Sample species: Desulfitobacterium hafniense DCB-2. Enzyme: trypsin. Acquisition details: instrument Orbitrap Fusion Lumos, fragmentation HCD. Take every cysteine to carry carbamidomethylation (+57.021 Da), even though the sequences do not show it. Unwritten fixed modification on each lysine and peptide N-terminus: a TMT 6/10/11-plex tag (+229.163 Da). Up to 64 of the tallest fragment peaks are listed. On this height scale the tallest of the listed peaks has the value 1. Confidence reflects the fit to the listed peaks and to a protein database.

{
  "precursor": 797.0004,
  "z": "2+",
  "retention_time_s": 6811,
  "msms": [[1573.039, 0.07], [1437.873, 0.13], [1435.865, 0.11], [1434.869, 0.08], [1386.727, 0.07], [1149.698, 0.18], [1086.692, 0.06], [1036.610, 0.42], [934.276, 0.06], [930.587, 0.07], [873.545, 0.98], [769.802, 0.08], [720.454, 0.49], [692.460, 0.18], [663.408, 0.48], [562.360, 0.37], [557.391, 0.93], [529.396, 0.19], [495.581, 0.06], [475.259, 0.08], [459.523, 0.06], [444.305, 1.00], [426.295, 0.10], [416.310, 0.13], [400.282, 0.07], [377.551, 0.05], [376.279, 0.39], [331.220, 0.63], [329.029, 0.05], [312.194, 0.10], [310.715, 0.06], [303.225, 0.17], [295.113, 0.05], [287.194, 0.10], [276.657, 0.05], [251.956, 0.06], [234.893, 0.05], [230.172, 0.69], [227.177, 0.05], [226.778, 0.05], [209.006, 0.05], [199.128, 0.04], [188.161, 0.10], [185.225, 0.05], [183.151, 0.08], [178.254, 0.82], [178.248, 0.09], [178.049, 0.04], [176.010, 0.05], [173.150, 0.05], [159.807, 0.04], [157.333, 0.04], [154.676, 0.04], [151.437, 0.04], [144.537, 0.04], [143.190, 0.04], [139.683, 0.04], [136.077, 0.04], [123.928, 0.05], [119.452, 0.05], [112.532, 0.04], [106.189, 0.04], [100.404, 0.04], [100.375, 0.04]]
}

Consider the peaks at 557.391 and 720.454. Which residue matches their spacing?
The gap comes to 163.063. The residue that fits is tyrosine (Y), residue mass 163.063.

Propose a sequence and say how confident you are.
TLIYPLTWK, 0.99

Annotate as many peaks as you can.
136.077 = immonium Y, 227.177 = internal LI, 230.172 = whole tag, 303.225 = a1, 312.194 = internal PLT, 331.220 = b1, 376.279 = y1, 416.310 = a2, 426.295 = b2-H2O, 444.305 = b2, 475.259 = internal YPLT, 529.396 = a3, 557.391 = b3, 562.360 = y2, 663.408 = y3, 692.460 = a4, 720.454 = b4, 873.545 = y5, 930.587 = b6, 1036.610 = y6, 1149.698 = y7

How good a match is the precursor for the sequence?
Computed m/z 796.9944, giving +7.5 ppm error.

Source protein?
60 kDa inner membrane insertion protein (Dhaf_4959, B8G0L5), residues 40 to 48.

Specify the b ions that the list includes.
b1, b2, b3, b4 and b6.